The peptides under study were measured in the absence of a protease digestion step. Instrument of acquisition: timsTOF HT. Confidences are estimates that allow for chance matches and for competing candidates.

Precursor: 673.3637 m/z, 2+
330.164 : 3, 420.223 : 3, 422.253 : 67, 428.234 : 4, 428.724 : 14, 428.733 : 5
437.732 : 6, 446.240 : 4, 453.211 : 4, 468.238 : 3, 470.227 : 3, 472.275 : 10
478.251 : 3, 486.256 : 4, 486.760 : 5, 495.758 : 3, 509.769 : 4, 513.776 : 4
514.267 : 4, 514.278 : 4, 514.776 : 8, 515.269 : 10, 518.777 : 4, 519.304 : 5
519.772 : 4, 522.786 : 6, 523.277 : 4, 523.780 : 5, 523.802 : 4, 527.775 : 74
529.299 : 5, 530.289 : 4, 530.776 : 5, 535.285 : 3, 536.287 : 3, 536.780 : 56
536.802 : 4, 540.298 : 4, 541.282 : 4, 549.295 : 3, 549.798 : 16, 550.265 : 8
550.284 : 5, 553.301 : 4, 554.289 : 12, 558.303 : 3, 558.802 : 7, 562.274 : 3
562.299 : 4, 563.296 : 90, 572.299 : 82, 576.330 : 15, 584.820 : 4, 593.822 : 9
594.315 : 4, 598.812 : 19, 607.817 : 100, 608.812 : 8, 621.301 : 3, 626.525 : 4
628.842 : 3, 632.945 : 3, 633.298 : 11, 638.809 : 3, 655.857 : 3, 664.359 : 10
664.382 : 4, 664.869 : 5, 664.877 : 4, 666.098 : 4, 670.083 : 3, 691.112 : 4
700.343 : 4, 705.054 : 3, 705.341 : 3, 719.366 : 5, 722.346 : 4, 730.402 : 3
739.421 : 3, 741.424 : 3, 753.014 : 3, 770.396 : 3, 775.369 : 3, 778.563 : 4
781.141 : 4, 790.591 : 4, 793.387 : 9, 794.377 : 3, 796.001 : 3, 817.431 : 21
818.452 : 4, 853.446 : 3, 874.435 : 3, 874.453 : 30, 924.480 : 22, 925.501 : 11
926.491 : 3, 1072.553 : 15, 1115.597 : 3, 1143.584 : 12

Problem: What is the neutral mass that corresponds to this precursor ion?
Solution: Applying (m/z − 1.00728) × 2 yields 1344.713 Da.

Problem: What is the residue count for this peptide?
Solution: 15 amino acid residues.

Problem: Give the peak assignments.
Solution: internal PPAPG (420.223); b4+ (422.253); b10-H2O++ (428.724); b10++ (437.732); internal PGPGSG (453.211); y5+ (472.275); b11++ (486.256); b11++ isotope (486.760); b5+ (519.304); b12-H2O++ (527.775); y6+ (529.299); b12++ (536.780); b13-H2O++ (563.296); b13++ (572.299); b6+ (576.330); b14-H2O++ (598.812); b14++ (607.817); precursor-H2O++ (664.359); b8+ (730.402); b9+ (817.431); b10+ (874.453); y11+ (924.480); b12+ (1072.553); a13+ (1115.597); b13+ (1143.584)

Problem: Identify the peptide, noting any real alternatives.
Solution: RPPAPGPGSGPTAAL
Estimated confidence: very high, 99%